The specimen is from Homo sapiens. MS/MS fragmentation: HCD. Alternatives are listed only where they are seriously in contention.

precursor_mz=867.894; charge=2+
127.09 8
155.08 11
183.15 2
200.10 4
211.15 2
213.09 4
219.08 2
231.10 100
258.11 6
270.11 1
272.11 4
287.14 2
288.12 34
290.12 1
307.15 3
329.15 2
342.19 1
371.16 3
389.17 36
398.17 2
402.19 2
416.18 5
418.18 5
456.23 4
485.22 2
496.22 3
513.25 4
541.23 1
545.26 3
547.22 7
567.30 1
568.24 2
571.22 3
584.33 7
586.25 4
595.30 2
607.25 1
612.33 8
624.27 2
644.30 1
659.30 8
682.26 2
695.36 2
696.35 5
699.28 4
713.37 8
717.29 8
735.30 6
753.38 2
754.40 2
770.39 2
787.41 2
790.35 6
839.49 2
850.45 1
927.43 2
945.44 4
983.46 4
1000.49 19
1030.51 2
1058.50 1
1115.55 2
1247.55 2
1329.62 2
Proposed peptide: MSAQESTPIMNGVTGPD (99%)
PTMs: none
Formula: C70H115N19O28S2
Monoisotopic mass: 1733.7600 Da
Intensity explained: 81%
Backbone bonds with an ion: 12 of 16
Order not fixed by the main ion series: M1-S2, S6-T7, P8-I9, P16-D17
Explained peaks: {"127.09": "int GP-CO", "155.08": "int GP", "183.15": "int PI-CO", "200.10": "int AQ", "211.15": "int PI", "213.09": "y2-H2O", "219.08": "b2", "231.10": "y2", "258.11": "int QE", "270.11": "y3-H2O", "272.11": "b3-H2O", "287.14": "int SAQ", "288.12": "y3", "290.12": "b3", "329.15": "int AQE", "342.19": "int PIM", "371.16": "y4-H2O", "389.17": "y4", "402.19": "int MNGV", "416.18": "int SAQE", "418.18": "b4", "456.23": "int PIMN", "513.25": "int PIMNG", "545.26": "y6", "547.22": "b5", "612.33": "int PIMNGV", "659.30": "y7", "717.29": "b7-H2O", "735.30": "b7", "790.35": "y8", "927.43": "b9-H2O", "945.44": "b9", "983.46": "y10-NH3", "1000.49": "y10", "1247.55": "b12"}